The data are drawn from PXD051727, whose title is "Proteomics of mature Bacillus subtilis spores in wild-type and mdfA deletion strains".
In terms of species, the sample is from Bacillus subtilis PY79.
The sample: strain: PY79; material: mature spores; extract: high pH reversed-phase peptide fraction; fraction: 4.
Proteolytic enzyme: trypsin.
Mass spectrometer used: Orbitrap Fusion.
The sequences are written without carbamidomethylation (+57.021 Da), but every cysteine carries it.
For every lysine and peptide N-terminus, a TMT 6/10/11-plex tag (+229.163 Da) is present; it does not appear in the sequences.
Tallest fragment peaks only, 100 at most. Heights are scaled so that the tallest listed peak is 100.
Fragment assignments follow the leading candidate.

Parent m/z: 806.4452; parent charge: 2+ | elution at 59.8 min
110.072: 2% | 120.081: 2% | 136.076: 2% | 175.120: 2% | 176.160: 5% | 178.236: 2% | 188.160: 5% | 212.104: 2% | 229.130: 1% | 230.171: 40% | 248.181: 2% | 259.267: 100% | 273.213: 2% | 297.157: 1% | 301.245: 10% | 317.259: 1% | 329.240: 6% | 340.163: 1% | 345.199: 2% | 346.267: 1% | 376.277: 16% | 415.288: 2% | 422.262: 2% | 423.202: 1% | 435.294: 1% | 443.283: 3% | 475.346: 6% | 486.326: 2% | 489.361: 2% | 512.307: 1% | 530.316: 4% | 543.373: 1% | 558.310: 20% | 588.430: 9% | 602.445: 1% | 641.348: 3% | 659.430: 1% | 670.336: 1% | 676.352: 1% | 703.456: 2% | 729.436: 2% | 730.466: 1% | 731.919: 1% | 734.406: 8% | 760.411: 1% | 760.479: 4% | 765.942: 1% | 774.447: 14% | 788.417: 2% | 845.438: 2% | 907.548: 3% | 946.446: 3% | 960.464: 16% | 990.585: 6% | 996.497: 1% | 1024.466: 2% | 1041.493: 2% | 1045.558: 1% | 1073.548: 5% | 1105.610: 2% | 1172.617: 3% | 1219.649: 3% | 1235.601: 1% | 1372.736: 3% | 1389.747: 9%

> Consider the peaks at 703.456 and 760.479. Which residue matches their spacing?
The gap comes to 57.023. The residue that fits is glycine (G), residue mass 57.021.

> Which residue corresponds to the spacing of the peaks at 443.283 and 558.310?
Between the peaks lies a gap of 115.027, matching aspartate (D), for which the residue mass is 115.027.

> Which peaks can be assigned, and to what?
230.171 → tag ion
558.310 → b3
960.464 → b7-CH4SO
376.277 → y1
774.447 → p-CH4SO^2+
301.245 → a1
588.430 → y3
329.240 → b1
475.346 → y2
990.585 → y7-CH4SO
1073.548 → b8-CH4SO
530.316 → a3
760.479 → y5
443.283 → b2
907.548 → y6
641.348 → b4-CH4SO
1219.649 → y9-CH4SO
1172.617 → b9-CH4SO
415.288 → a2
120.081 → F immonium
788.417 → b5-CH4SO
1105.610 → y8-CH4SO
703.456 → y4
845.438 → b6-CH4SO
1024.466 → b7

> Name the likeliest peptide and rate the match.
VNDM[Oxidation]FGDIVK (prob. 99%)

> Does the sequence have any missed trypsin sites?
No.

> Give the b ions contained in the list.
b1, b2, b3 and b7.

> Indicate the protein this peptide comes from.
Pyruvate carboxylase (pyc, Q9KWU4), residues 865 to 874.

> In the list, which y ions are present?
y1, y2, y3, y4, y5 and y6.